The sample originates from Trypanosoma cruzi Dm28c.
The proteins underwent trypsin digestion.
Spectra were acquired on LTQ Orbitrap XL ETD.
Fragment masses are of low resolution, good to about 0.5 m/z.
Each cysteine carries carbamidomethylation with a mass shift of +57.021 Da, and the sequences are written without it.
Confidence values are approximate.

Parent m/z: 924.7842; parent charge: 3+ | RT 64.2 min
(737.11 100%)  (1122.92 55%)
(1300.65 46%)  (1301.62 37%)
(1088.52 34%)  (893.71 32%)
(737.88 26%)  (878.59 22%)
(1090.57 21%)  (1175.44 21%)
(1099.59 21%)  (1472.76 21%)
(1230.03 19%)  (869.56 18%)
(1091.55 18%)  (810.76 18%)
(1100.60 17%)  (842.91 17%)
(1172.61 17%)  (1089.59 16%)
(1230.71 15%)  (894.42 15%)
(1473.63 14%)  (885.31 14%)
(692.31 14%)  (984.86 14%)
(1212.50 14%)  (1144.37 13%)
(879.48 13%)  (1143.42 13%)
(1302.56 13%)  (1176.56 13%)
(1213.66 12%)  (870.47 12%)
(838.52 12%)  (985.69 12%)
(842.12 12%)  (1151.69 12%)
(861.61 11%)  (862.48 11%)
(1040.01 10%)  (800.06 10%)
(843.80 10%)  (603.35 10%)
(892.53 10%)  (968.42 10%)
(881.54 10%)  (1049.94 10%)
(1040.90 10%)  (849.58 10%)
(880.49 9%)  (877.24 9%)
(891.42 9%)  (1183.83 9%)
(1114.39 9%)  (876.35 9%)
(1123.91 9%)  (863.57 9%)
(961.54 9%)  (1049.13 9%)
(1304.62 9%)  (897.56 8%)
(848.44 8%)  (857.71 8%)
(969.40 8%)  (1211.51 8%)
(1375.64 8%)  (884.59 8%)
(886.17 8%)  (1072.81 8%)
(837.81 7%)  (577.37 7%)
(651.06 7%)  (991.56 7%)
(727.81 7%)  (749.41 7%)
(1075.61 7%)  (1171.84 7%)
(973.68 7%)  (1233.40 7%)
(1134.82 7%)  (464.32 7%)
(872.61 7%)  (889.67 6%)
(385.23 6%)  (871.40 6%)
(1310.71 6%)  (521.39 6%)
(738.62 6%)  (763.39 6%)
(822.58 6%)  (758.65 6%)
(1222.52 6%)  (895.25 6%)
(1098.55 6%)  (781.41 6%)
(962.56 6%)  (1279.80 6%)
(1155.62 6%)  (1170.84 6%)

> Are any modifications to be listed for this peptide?
No modifications to list.

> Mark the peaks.
y4	464.32
y5 +I	577.37
y6 +D	692.31
y8 +LW	991.56
y9 +P	1088.52
y10 +S	1175.44
y11 +E	1304.62
y12 +A	1375.64
y13 +P	1472.76
y13++	737.11
y15++ +PL	842.12
y17++ +RE	984.86
y18++ +E	1049.13
y19++ +F	1122.92
y21++ +DV	1230.03
b9	961.54
b10 +E	1090.57
b12 +PL	1300.65
b16++	842.91
b17++ +P	891.42
b20++ +LWD	1098.55
b9 iso1	962.56
y9 iso1	1089.59
b10 iso1	1091.55
y10 iso1	1176.56
b12 iso1	1301.62
y13 iso1	1473.63

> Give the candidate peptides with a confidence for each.
GASVDVFEREPLPAESPLWDISDDK
Est. probability: 0.99